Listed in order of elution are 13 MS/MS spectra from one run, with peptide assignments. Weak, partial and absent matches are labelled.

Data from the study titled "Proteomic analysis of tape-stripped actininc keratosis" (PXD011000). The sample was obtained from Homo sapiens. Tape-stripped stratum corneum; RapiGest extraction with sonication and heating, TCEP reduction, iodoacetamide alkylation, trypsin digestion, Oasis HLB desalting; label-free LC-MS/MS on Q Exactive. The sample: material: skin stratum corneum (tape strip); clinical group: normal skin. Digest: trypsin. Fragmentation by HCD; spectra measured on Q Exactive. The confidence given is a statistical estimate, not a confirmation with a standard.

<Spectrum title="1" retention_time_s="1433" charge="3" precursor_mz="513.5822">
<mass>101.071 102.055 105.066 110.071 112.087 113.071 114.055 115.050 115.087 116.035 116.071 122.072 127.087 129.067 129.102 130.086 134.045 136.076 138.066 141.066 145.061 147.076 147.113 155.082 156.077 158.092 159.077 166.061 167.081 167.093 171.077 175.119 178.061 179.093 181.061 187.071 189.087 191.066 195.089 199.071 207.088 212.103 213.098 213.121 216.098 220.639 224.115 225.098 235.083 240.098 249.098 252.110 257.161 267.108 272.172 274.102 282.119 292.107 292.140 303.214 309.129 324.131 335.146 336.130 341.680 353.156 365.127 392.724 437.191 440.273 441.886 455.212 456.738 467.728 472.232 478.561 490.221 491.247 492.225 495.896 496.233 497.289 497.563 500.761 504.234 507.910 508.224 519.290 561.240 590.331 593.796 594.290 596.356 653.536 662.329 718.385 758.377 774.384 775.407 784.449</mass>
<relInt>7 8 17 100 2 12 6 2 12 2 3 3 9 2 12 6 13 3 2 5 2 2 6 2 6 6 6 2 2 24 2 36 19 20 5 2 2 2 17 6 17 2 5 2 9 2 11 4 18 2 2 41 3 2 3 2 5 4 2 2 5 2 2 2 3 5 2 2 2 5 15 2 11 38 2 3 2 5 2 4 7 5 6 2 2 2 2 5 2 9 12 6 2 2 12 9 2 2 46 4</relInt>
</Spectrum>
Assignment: SQHGESESTVH(+57.02)KR
Confidence in the match: 55%
Could also be: none
Identified fragments: 110.071 -> imm. H, 175.119 -> y1, 441.886 -> y11^3, 593.796 -> y10^2, 662.329 -> y11^2, 216.098 -> b2, 102.055 -> imm. E, 101.071 -> imm. Q, 158.092 -> y1-17, 199.071 -> b2-17, 353.156 -> b3, 497.289 -> y3, 784.449 -> y6, 335.146 -> b3-18, 303.214 -> y2, 112.087 -> imm. R-17, 392.724 -> y6^2, 274.102 -> int. GES, 324.131 -> int. HGE, 507.910 -> precursor-17^3, 596.356 -> y4, 500.761 -> y8^2, 336.130 -> b3-17

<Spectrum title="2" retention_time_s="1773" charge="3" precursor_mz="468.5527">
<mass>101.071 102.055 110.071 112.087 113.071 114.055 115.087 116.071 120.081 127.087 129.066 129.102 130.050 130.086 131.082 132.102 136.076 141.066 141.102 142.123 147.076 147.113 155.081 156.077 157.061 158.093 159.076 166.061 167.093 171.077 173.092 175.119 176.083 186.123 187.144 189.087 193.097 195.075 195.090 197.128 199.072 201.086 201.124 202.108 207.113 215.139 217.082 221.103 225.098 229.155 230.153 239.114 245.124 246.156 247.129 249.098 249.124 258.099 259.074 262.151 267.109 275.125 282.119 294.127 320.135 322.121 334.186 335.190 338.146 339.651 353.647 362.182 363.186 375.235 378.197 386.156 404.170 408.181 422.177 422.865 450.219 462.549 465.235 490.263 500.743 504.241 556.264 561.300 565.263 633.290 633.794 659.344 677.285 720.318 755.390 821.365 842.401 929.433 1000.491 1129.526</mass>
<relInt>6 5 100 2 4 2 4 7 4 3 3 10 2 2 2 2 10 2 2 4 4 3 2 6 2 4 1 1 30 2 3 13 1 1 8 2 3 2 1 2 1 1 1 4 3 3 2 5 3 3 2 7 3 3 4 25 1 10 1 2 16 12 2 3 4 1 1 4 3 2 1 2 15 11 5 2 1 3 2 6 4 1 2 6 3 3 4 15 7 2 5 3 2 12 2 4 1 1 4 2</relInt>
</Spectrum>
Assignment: HHEASSH(+57.02)ADISR
Confidence in the match: 90%
Could also be: none
PTMs: carbamidomethylation on H7
Calculated mass: 1402.6338 Da
Protein's organism: Homo sapiens
Residues whose order the peaks leave open: none
Identified fragments: 110.071 -> imm. H, 561.300 -> y5, 175.119 -> y1, 275.125 -> b2, 375.235 -> y3, 565.263 -> y10^2, 490.263 -> y4, 422.865 -> y11^3, 102.055 -> imm. E, 378.197 -> y6^2, 633.794 -> y11^2, 158.093 -> y1-17, 1000.491 -> y9, 556.264 -> y10-18^2, 247.129 -> a2, 320.135 -> int. HEA-18, 500.743 -> y9^2, 338.146 -> int. HEA, 245.124 -> y2-17, 262.151 -> y2, 112.087 -> imm. R-17, 1129.526 -> y10, 422.177 -> b7^2, 386.156 -> b3-18, 465.235 -> y8^2, 755.390 -> y6, 929.433 -> y8, 462.549 -> precursor-18^3, 842.401 -> y7, 404.170 -> b3

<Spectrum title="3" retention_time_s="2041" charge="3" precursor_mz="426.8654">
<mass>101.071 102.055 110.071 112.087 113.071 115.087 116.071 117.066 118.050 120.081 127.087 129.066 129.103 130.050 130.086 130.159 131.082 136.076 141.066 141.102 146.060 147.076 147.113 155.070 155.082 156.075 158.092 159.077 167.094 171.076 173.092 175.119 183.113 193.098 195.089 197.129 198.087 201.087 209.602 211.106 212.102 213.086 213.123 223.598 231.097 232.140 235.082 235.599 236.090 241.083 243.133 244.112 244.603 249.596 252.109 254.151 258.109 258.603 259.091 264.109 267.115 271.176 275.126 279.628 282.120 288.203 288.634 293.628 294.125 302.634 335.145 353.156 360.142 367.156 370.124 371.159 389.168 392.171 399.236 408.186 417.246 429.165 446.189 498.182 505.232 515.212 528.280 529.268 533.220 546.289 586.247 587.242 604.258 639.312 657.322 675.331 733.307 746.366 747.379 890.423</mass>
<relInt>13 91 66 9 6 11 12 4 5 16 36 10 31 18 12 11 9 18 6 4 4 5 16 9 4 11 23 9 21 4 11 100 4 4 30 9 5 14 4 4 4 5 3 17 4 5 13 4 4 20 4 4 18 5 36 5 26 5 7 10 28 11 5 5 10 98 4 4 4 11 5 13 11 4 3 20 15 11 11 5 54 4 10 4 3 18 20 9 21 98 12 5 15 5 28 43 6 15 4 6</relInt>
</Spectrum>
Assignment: HHNQSERQDK
Confidence in the match: 55%
Could also be: none
Identified fragments: 546.289 -> y4, 102.055 -> imm. E, 110.071 -> imm. H, 675.331 -> y5, 129.103 -> y1-18, 195.089 -> b3^2, 657.322 -> y5-18, 528.280 -> y4-18, 371.159 -> b3-18, 147.113 -> y1, 389.168 -> b3, 604.258 -> b5, 101.071 -> imm. Q, 130.086 -> y1-17, 586.247 -> b5-18, 302.634 -> b5^2, 112.087 -> imm. R-17, 529.268 -> y4-17, 890.423 -> y7, 733.307 -> b6, 587.242 -> b5-17, 275.126 -> b2, 294.125 -> b5-17^2, 293.628 -> b5-18^2, 367.156 -> b6^2

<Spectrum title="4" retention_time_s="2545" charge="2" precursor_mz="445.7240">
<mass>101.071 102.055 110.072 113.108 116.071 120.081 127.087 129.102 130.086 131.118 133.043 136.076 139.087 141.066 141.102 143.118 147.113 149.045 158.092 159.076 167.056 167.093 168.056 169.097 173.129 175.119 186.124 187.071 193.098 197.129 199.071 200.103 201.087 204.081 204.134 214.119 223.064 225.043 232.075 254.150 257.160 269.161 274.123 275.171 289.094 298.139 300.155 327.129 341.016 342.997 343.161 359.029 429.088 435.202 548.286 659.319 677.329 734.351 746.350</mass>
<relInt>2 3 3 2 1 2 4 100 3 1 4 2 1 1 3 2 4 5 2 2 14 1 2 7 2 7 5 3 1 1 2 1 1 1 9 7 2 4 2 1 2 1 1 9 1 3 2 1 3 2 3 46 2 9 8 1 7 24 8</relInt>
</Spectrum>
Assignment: (+57.02)-VGELC(+57.02)AGK
Confidence in the match: 85%
Could also be: none
PTMs: carbamidomethylation on the N-terminus and carbamidomethylation on C5
Calculated mass: 889.4328 Da
Protein's organism: Homo sapiens
Residues whose order the peaks leave open: none
Identified fragments: 129.102 -> a1, 734.351 -> y7, 435.202 -> y4, 275.171 -> y3, 204.134 -> y2, 548.286 -> y5, 214.119 -> b2, 677.329 -> y6, 186.124 -> a2, 147.113 -> y1, 133.043 -> imm. C(cam), 130.086 -> y1-17, 187.071 -> int. GE, 102.055 -> imm. E, 343.161 -> b3, 257.160 -> y3-18, 300.155 -> int. GEL, 232.075 -> int. C(+57.02)A, 159.076 -> int. GE-28, 274.123 -> int. LC(+57.02), 204.081 -> int. C(+57.02)A-28, 289.094 -> int. C(+57.02)AG, 659.319 -> y6-18

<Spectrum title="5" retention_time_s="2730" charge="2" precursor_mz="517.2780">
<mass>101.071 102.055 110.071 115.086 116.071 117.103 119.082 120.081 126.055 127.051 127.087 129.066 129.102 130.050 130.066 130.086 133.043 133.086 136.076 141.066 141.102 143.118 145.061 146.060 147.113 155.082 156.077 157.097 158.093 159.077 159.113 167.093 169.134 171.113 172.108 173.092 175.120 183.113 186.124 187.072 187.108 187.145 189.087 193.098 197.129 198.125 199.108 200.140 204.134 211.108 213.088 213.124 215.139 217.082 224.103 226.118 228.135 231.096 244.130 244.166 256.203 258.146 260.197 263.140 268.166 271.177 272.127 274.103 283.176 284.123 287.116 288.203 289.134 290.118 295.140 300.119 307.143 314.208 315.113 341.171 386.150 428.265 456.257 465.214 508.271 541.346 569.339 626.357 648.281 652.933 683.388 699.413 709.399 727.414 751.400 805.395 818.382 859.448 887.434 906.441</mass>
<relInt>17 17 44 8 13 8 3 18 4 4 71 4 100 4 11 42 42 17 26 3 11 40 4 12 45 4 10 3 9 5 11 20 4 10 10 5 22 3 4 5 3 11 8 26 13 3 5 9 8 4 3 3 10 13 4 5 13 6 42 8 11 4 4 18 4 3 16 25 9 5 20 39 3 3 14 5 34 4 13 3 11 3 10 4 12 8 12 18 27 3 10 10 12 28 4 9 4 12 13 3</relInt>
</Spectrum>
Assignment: (+57.02)-REILGTC(+57.02)K
Confidence in the match: 35%
Could also be: RE(+57.02)ILGTC(+57.02)K (confidence 20%)
The doubt is over which residue is modified.
Identified fragments under the best match: 129.102 -> y1-18, 147.113 -> y1, 130.086 -> y1-17, 133.043 -> imm. C(cam), 307.143 -> y2, 727.414 -> b6, 626.357 -> b5, 102.055 -> imm. E, 887.434 -> b7, 709.399 -> b6-18, 508.271 -> precursor-18^2, 569.339 -> b4, 859.448 -> a7, 699.413 -> a6, 456.257 -> b3, 541.346 -> a4, 465.214 -> y4, 224.103 -> y4-18^2, 428.265 -> a3, 290.118 -> y2-17, 289.134 -> y2-18

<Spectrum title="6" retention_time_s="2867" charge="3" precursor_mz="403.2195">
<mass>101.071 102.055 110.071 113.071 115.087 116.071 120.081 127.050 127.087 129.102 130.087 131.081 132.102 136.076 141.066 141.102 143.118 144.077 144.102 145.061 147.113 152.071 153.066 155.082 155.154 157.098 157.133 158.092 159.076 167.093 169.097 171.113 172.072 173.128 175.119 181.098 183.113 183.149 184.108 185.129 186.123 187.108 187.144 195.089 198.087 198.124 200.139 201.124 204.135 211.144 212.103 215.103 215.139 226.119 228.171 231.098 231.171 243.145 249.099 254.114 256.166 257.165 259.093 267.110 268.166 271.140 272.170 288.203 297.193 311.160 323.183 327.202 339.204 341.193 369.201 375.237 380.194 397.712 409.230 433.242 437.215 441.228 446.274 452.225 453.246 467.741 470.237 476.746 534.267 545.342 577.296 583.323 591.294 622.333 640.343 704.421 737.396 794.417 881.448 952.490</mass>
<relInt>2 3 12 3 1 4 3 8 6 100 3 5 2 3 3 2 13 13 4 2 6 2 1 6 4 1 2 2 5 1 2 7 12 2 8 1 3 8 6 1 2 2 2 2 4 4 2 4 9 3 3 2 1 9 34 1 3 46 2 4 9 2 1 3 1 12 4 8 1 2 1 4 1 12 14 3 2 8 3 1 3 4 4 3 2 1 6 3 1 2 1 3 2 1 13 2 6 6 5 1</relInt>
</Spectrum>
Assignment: (+57.02)-VVASGPGLEHGK
Confidence in the match: 85%
Could also be: none
PTMs: carbamidomethylation on the N-terminus
Calculated mass: 1206.6357 Da
Protein's organism: Homo sapiens
Residues whose order the peaks leave open: none
Identified fragments: 129.102 -> a1, 228.171 -> a2, 369.201 -> y7^2, 640.343 -> y6, 143.118 -> int. VA-28, 341.193 -> y3, 110.071 -> imm. H, 204.135 -> y2, 256.166 -> b2, 127.050 -> int. SG-18, 397.712 -> y8^2, 171.113 -> int. VA, 737.396 -> y7, 127.087 -> int. GP-28, 470.237 -> y4, 155.082 -> int. GP, 147.113 -> y1, 794.417 -> y8, 159.076 -> int. AS, 881.448 -> y9, 131.081 -> int. AS-28, 327.202 -> b3, 441.228 -> y9^2, 141.066 -> int. AS-18, 583.323 -> y5, 437.215 -> int. GLEH, 130.087 -> y1-17, 452.225 -> y4-18, 212.103 -> int. GPG, 102.055 -> imm. E, 476.746 -> y10^2, 267.110 -> int. EH, 591.294 -> int. PGLEHG, 453.246 -> b5-18, 195.089 -> int. HG, 249.099 -> int. EH-18, 186.123 -> y2-18, 145.061 -> int. SG, 187.108 -> y2-17, 380.194 -> int. LEH, 268.166 -> int. PGL, 167.093 -> int. HG-28, 157.098 -> b1, 622.333 -> y6-18, 952.490 -> y10, 467.741 -> y10-18^2, 534.267 -> int. PGLEH, 323.183 -> y3-18

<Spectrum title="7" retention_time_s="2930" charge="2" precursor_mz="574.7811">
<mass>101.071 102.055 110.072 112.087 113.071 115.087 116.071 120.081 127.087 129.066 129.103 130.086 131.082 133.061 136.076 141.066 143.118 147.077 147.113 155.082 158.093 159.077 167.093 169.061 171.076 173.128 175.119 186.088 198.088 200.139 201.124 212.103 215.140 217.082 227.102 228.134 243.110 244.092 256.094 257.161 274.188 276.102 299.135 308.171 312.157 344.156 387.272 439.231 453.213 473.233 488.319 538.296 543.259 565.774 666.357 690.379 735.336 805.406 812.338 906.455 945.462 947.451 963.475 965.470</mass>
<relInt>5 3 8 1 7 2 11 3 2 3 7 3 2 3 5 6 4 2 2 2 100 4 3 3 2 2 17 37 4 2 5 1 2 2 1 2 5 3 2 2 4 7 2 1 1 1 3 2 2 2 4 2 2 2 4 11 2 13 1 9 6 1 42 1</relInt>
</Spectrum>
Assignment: (+57.02)-GAGTDDSTLVR
Confidence in the match: 60%
Could also be: none
Identified fragments: 158.093 -> a2, 963.475 -> y9, 186.088 -> b2, 175.119 -> y1, 805.406 -> y7, 690.379 -> y6, 906.455 -> y8, 945.462 -> y9-18, 141.066 -> int. GT-18, 101.071 -> int. AG-28, 243.110 -> b3, 274.188 -> y2, 159.077 -> int. GT, 488.319 -> y4, 129.066 -> int. AG, 387.272 -> y3, 131.082 -> int. GT-28, 473.233 -> y9-18^2, 217.082 -> int. TD, 565.774 -> precursor-18^2, 257.161 -> y2-17, 215.140 -> int. TL, 112.087 -> imm. R-17, 344.156 -> b4

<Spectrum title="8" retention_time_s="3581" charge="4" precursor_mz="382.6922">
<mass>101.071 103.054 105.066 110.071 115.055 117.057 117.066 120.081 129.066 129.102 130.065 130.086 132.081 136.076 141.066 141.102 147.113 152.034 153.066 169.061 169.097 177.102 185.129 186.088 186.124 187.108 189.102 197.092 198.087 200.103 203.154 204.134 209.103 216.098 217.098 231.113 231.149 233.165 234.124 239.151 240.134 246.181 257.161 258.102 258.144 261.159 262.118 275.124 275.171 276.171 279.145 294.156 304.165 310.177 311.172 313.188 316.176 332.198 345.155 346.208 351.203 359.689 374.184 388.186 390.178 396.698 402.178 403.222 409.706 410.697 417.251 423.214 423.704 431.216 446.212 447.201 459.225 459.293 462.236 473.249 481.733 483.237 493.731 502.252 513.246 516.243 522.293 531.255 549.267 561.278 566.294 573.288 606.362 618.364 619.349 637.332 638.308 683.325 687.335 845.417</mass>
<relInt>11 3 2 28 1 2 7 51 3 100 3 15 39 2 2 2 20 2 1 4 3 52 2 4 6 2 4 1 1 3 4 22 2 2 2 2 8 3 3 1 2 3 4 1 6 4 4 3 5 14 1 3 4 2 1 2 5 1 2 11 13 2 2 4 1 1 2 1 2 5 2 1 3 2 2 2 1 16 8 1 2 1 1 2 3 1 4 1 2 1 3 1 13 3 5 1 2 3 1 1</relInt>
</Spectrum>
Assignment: (+57.02)-FGQGVHHAASQFGK
Confidence in the match: 70%
Could also be: none
Identified fragments: 129.102 -> y1-18, 177.102 -> a1, 120.081 -> imm. F, 110.071 -> imm. H, 204.134 -> y2, 147.113 -> y1, 130.086 -> y1-17, 351.203 -> y3, 101.071 -> imm. Q, 462.236 -> y4-17, 186.124 -> y2-18, 410.697 -> b7^2, 262.118 -> b2, 234.124 -> a2, 683.325 -> b6, 566.294 -> y5, 294.156 -> int. GVH, 240.134 -> y4^2, 446.212 -> b8^2, 549.267 -> y5-17, 187.108 -> y2-17, 447.201 -> b4, 481.733 -> b9^2, 431.216 -> int. GVHH, 390.178 -> b3, 561.278 -> y11-17^2, 637.332 -> y6, 423.214 -> y8^2, 483.237 -> y9-17^2, 516.243 -> b10-18^2

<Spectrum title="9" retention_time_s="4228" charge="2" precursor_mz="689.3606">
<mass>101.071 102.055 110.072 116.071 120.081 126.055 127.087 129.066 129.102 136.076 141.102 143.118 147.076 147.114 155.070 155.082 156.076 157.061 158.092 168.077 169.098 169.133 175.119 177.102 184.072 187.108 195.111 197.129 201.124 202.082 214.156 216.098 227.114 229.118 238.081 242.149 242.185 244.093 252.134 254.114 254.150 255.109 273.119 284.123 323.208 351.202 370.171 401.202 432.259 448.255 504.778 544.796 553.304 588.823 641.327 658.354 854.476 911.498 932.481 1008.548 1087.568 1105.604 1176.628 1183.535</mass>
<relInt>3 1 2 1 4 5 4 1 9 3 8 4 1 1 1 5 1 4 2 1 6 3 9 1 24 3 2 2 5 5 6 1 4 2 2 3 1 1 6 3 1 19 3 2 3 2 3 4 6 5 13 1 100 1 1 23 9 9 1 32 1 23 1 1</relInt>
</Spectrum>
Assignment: (+57.02)-GSAPPGPVPEGSIR
Confidence in the match: 70%
Could also be: none
Identified fragments: 553.304 -> y11^2, 1008.548 -> y10, 184.072 -> b2-18, 1105.604 -> y11, 658.354 -> y6, 255.109 -> b3-18, 504.778 -> y10^2, 175.119 -> y1, 854.476 -> y8, 911.498 -> y9, 141.102 -> int. AP-28, 252.134 -> int. PPG, 432.259 -> y4, 169.098 -> int. AP, 202.082 -> b2, 448.255 -> int. PPGPV, 201.124 -> int. SI, 155.082 -> int. PG, 127.087 -> int. PG-28, 273.119 -> b3, 169.133 -> int. PV-28, 370.171 -> b4, 284.123 -> int. PEG, 195.111 -> int. PP, 351.202 -> int. PGPV, 197.129 -> int. PV, 158.092 -> y1-17, 588.823 -> y12^2, 102.055 -> imm. E, 641.327 -> y6-17, 254.150 -> int. GPV, 544.796 -> y11-17^2

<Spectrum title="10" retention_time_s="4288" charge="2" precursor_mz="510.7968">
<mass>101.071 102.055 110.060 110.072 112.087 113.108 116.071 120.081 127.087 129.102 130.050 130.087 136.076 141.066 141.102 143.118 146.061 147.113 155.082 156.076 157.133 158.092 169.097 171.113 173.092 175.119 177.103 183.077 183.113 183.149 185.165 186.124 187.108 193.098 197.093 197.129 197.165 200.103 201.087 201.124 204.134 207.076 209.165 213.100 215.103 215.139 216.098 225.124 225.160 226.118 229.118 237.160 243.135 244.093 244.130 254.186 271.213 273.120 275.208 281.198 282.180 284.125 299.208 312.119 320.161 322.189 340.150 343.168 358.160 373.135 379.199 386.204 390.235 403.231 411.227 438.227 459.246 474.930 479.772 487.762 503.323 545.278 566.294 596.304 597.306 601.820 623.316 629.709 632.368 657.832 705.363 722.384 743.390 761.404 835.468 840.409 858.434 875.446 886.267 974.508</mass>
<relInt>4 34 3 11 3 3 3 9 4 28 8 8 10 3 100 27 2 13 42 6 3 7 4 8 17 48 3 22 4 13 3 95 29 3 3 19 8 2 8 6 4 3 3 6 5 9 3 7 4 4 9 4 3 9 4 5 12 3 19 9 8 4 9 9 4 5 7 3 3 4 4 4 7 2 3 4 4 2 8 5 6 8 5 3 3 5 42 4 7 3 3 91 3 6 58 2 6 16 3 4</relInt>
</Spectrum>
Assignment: (+57.02)-KLVGYLDR
Confidence in the match: 85%
Could also be: none
PTMs: carbamidomethylation on the N-terminus
Calculated mass: 1019.5764 Da
Protein's organism: Homo sapiens
Residues whose order the peaks leave open: L6-D7
Identified fragments: 186.124 -> b1, 722.384 -> y6, 835.468 -> y7, 175.119 -> y1, 623.316 -> y5, 271.213 -> a2, 136.076 -> imm. Y, 299.208 -> b2, 281.198 -> b2-18, 282.180 -> b2-17, 158.092 -> y1-17, 566.294 -> y4, 386.204 -> y3-17, 320.161 -> int. VGY, 273.120 -> y2-17, 112.087 -> imm. R-17, 705.363 -> y6-17, 403.231 -> y3

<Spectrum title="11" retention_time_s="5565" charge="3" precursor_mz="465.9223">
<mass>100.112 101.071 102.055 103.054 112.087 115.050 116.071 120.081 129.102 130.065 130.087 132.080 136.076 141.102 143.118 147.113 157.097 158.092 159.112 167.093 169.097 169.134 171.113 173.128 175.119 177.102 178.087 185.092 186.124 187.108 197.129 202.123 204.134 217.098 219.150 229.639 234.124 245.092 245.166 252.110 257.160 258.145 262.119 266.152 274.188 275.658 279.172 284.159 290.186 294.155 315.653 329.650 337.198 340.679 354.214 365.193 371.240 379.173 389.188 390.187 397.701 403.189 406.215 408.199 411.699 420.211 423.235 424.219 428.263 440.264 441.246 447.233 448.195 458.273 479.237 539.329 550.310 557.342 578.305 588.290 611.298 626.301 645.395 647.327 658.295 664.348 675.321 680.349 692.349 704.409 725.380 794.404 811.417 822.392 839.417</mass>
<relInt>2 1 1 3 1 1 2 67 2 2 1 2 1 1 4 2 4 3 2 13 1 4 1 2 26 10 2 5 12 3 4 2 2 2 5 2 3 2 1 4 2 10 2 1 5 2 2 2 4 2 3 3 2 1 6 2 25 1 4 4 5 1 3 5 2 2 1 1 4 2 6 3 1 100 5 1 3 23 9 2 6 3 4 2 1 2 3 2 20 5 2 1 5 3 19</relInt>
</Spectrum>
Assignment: (+57.02)-NVHGINFVSPVR
Confidence in the match: 40%
Could also be: NVH(+57.02)GINFVSPVR (confidence 30%)
The doubt is over which residue is modified.
Identified fragments under the best match: 458.273 -> y4, 120.081 -> imm. F, 175.119 -> y1, 371.240 -> y3, 557.342 -> y5, 692.349 -> b6, 839.417 -> b7, 186.124 -> y3^2, 578.305 -> b5, 354.214 -> y3-17, 441.246 -> y4-17, 274.188 -> y2, 811.417 -> a7, 408.199 -> b3, 704.409 -> y6, 185.092 -> int. SP, 390.187 -> b3-18, 157.097 -> int. SP-28, 197.129 -> int. PV, 169.134 -> int. PV-28, 143.118 -> int. GI-28, 675.321 -> b6-17, 234.124 -> int. NF-28, 187.108 -> int. VS, 550.310 -> a5, 822.392 -> b7-17, 158.092 -> y1-17, 279.172 -> y5^2, 411.699 -> b7-17^2, 284.159 -> int. VSP, 159.112 -> int. VS-28, 229.639 -> y4^2, 257.160 -> y2-17, 262.119 -> int. NF, 420.211 -> b7^2, 294.155 -> int. VHG, 440.264 -> y4-18, 169.097 -> int. VS-18, 266.152 -> int. VSP-18, 112.087 -> imm. R-17, 171.113 -> int. GI, 539.329 -> y5-18, 448.195 -> b4-17

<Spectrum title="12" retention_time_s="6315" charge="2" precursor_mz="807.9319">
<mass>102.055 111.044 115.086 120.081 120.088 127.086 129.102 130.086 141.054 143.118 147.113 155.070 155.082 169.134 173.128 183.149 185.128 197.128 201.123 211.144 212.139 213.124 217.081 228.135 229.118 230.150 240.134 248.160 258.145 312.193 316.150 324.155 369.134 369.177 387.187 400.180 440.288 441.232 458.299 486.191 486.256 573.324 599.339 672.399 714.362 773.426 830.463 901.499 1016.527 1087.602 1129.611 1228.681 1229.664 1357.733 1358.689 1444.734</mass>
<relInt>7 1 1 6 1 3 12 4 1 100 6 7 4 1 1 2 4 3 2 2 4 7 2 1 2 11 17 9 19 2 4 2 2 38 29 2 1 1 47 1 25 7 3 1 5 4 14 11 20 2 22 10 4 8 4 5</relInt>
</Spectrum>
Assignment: (+57.02)-ISEVLDAGTVDPLTK
Confidence in the match: 70%
Could also be: none
Identified fragments: 143.118 -> a1, 458.299 -> y4, 369.177 -> b3-18, 387.187 -> b3, 486.256 -> b4, 1129.611 -> y11, 1016.527 -> y10, 258.145 -> b2, 240.134 -> b2-18, 830.463 -> y8, 129.102 -> y1-18, 901.499 -> y9, 230.150 -> a2, 1228.681 -> y12, 248.160 -> y2, 1357.733 -> y13, 573.324 -> y5, 102.055 -> imm. E, 147.113 -> y1, 714.362 -> b6, 130.086 -> y1-17, 316.150 -> int. SEV, 599.339 -> b5, 217.081 -> int. SE, 183.149 -> int. PL-28, 211.144 -> int. PL, 229.118 -> int. EV, 312.193 -> int. PLT, 201.123 -> int. TV, 672.399 -> y6, 440.288 -> y4-18, 173.128 -> int. TV-28

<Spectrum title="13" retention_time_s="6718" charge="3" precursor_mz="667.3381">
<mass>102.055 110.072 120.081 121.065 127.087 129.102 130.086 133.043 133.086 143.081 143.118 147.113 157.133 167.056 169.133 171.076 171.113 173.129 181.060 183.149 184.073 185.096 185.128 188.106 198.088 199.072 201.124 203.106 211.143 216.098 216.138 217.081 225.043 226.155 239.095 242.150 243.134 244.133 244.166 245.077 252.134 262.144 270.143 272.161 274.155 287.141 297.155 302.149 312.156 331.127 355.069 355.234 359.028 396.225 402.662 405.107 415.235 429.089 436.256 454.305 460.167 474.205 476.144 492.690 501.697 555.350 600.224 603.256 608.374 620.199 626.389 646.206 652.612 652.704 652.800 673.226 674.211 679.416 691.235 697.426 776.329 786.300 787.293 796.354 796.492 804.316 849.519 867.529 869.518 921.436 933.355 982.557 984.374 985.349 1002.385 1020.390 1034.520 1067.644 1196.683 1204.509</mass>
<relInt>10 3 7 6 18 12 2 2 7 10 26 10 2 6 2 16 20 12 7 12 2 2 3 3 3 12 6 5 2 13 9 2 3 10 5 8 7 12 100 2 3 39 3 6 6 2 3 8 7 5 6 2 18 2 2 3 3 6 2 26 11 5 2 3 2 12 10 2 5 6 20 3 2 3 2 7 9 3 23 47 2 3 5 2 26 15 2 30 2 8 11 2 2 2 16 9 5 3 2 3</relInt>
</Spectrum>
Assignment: (+57.02)-GTDEC(+57.02)AIESIAVAATPIPK
Confidence in the match: 65%
Could also be: none
Identified fragments: 244.166 -> y2, 697.426 -> y7, 867.529 -> y9, 454.305 -> y4, 143.118 -> int. AV-28, 796.492 -> y8, 691.235 -> b6, 171.113 -> int. AV, 626.389 -> y6, 1002.385 -> b9-18, 804.316 -> b7, 216.098 -> b2, 199.072 -> int. TD-18, 183.149 -> int. PI-28, 173.129 -> int. SI-28, 555.350 -> y5, 129.102 -> y1-18, 933.355 -> b8, 460.167 -> b4, 102.055 -> imm. E, 147.113 -> y1, 143.081 -> int. AA, 226.155 -> y2-18, 1020.390 -> b9, 242.150 -> int. AVA, 243.134 -> int. IE, 673.226 -> b6-18, 620.199 -> b5, 201.124 -> int. SI, 272.161 -> int. SIA, 331.127 -> b3, 608.374 -> y6-18, 474.205 -> int. EC(+57.02)AI, 1204.509 -> b11, 185.128 -> int. AI, 405.107 -> int. DEC(+57.02), 786.300 -> b7-18, 679.416 -> y7-18, 252.134 -> int. ATP-18, 188.106 -> a2, 270.143 -> int. ATP, 1067.644 -> y11, 198.088 -> b2-18, 157.133 -> int. AI-28, 849.519 -> y9-18, 245.077 -> int. DE, 217.081 -> int. TD, 130.086 -> y1-17, 355.234 -> int. IAVA, 476.144 -> int. DEC(+57.02)A, 776.329 -> a7, 1196.683 -> y12, 211.143 -> int. PI, 133.043 -> imm. C(cam)